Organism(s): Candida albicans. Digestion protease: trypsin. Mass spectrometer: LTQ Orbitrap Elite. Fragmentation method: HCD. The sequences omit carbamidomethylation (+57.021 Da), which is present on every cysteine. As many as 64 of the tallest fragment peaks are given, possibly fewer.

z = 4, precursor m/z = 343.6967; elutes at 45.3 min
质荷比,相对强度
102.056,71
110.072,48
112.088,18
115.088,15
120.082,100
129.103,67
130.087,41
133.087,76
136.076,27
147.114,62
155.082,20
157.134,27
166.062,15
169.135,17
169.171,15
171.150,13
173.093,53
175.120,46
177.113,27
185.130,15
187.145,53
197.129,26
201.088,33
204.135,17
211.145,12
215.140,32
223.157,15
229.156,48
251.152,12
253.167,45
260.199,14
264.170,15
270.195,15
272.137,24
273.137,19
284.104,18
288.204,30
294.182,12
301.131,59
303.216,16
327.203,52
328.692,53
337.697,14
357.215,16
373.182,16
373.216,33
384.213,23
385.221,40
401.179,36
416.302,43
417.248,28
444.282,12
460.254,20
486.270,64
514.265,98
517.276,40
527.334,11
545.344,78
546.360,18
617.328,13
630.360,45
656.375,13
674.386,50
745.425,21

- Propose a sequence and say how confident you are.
  IRDELAEELRK
Conf.: firm, 99%

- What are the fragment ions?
  immonium E: 102.056
immonium R-NH3: 112.088
y1-H2O: 129.103
y1-NH3: 130.087
y1: 147.114
b2-NH3: 253.167
y4-H2O++: 264.170
b2: 270.195
y2: 303.216
y5-H2O++: 328.692
y5++: 337.697
y6++: 373.216
b3: 385.221
int. RDE: 401.179
y3: 416.302
a4: 486.270
b4: 514.265
y4-H2O: 527.334
y4: 545.344
y5-H2O: 656.375
y5: 674.386
y6: 745.425

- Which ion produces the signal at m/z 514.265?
  Peak m/z 514.265 -> b4: the first 4 residues (IRDE), charge 1+.

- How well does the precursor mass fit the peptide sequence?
  A theoretical m/z of 343.6952 puts the error at +4.3 ppm.